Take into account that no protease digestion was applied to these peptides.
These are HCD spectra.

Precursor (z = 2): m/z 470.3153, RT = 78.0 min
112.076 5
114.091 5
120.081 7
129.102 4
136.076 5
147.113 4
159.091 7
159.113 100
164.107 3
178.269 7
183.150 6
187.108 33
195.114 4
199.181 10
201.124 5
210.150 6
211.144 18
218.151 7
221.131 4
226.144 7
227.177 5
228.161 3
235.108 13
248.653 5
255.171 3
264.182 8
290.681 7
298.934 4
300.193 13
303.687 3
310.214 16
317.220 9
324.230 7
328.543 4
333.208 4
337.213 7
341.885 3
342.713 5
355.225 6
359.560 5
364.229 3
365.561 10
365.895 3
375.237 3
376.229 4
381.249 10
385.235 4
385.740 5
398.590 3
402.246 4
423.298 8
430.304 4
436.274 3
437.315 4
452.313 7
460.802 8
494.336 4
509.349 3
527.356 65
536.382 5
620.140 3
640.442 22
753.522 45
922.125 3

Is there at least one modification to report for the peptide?
Modifications to report: none.

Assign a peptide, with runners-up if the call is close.
SVLLPLVAK
Posterior probability: 99%
Also possible: n/a

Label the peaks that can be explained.
- y1-H2O, 129.102
- y1, 147.113
- a2, 159.113
- internal-LP-CO, 183.150
- b2, 187.108
- internal-LL-CO, 199.181
- y2-NH3, 201.124
- internal-LP, 211.144
- y2, 218.151
- internal-LL, 227.177
- y5++, 264.182
- b3, 300.193
- internal-PLV, 310.214
- y3, 317.220
- internal-LLP, 324.230
- internal-PLVA, 381.249
- internal-VLLP, 423.298
- y4, 430.304
- internal-LLPL, 437.315
- y5, 527.356
- y6, 640.442
- y7, 753.522